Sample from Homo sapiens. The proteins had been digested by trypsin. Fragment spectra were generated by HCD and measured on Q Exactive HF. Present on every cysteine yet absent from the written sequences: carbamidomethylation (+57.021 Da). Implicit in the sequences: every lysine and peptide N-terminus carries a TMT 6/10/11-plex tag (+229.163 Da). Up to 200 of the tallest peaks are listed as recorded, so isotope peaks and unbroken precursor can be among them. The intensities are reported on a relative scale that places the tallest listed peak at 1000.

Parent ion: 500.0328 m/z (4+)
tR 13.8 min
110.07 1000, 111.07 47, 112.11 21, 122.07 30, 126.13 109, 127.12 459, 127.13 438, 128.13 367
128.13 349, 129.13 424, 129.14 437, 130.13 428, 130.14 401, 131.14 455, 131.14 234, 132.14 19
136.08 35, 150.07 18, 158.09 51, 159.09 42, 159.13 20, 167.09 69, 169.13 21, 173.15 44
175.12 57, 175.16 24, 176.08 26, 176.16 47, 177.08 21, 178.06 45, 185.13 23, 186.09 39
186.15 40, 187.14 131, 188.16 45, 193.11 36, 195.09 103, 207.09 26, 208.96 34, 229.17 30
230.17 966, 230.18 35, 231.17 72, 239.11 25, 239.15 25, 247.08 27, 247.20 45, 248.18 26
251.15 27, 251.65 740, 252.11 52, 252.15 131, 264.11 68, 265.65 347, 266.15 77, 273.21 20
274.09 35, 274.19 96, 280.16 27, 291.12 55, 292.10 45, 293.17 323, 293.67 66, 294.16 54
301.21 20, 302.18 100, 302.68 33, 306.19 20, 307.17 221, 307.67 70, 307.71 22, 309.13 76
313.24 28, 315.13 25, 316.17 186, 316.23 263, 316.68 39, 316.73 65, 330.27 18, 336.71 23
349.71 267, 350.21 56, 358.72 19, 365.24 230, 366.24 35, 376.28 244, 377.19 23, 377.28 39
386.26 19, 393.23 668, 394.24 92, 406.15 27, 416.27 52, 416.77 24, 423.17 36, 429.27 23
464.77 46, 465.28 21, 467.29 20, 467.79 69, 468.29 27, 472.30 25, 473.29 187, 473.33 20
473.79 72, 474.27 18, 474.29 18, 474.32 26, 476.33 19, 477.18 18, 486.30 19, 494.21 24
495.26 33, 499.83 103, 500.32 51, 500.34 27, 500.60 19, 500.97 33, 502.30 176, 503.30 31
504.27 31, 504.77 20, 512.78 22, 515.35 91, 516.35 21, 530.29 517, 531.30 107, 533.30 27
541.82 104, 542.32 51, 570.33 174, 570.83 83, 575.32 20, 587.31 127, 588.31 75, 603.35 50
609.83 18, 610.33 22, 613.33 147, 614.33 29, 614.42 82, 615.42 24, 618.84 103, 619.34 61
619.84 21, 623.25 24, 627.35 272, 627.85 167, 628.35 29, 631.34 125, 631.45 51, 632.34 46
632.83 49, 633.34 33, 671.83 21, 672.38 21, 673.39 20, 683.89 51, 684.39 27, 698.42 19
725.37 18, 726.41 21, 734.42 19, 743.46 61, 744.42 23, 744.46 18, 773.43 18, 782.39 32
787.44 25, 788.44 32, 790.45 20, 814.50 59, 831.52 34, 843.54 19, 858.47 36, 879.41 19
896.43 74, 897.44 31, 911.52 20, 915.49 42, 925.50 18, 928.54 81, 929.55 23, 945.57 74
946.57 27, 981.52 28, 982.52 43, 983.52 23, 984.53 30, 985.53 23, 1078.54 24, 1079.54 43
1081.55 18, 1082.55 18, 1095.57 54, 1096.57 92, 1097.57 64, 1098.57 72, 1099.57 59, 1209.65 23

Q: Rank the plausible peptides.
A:
  YHTINGHNAEVRK - 99%

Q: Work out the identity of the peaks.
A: 110.07 = H immonium, 111.07 = H immonium M+1, 126.13 = reporter ion, 127.12 = reporter ion, 127.13 = reporter ion, 128.13 = reporter ion, 128.13 = reporter ion, 129.13 = reporter ion, 129.14 = reporter ion, 130.13 = reporter ion, 130.14 = reporter ion, 131.14 = reporter ion, 131.14 = reporter ion, 132.14 = reporter ion M+1, 136.08 = Y immonium, 158.09 = NA-CO internal, 167.09 = GH-CO internal, 186.09 = NA internal, 195.09 = GH internal, 230.17 = intact tag, 231.17 = intact tag M+1, 239.11 = HT internal, 252.11 = HN internal, 265.65 = b2 2+, 266.15 = b2 2+ M+1, 307.17 = b3-H2O 2+, 307.67 = b3-H2O 2+ M+1, 307.71 = y3-NH3 2+, 309.13 = NGH internal, 315.13 = NAE internal, 316.17 = b3 2+, 316.23 = y3 2+, 316.68 = b3 2+ M+1, 316.73 = y3 2+ M+1, 365.24 = a1, 366.24 = a1 M+1, 376.28 = y1, 377.28 = y1 M+1, 393.23 = b1, 394.24 = b1 M+1, 416.27 = y5 2+, 416.77 = y5 2+ M+1, 423.17 = NGHN internal, 464.77 = y6-NH3 2+, 465.28 = y6-NH3 2+ M+1, 473.29 = y6 2+, 473.79 = y6 2+ M+1, 474.29 = y6 2+ M+2, 502.30 = a2, 503.30 = a2 M+1, 515.35 = y2-NH3, 516.35 = y2-NH3 M+1, 530.29 = b2, 531.30 = b2 M+1, 533.30 = y7-NH3 2+, 541.82 = y7 2+, 542.32 = y7 2+ M+1, 570.33 = y8 2+, 570.83 = y8 2+ M+1, 603.35 = a3, 613.33 = b3-H2O, 614.33 = b3-H2O M+1, 614.42 = y3-NH3, 615.42 = y3-NH3 M+1, 618.84 = y9-NH3 2+, 619.34 = y9-NH3 2+ M+1, 619.84 = y9-NH3 2+ M+2, 627.35 = y9 2+, 627.85 = y9 2+ M+1, 628.35 = y9 2+ M+2, 631.34 = b3, 631.45 = y3, 632.34 = b3 M+1, 683.89 = y10 2+, 684.39 = y10 2+ M+1, 726.41 = b4-H2O, 734.42 = y11 2+, 743.46 = y4-NH3, 744.42 = b4, 744.46 = y4-NH3 M+1, 814.50 = y5-NH3, 831.52 = y5, 858.47 = b5, 915.49 = b6, 928.54 = y6-NH3, 929.55 = y6-NH3 M+1, 945.57 = y6, 946.57 = y6 M+1

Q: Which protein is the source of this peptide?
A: Heterogeneous nuclear ribonucleoproteins A2/B1 (HNRNPA2B1, P22626), residues 174 to 186.